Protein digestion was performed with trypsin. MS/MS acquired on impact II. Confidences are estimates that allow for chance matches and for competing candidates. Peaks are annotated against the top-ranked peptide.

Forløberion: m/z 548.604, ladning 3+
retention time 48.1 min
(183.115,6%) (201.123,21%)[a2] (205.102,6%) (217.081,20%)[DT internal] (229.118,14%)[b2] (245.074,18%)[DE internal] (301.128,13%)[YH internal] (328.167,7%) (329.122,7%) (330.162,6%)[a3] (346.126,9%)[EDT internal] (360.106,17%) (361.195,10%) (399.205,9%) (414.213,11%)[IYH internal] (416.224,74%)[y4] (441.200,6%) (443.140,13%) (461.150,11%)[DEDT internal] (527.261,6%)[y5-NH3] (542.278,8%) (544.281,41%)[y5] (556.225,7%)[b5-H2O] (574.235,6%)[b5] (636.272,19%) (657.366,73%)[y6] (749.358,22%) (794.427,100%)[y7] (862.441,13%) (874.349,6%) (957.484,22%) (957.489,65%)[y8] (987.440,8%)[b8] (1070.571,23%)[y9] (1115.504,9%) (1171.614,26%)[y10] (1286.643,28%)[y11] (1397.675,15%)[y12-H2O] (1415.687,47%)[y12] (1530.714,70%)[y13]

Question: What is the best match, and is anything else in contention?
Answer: LDEDTIYHLQPSGR - 99%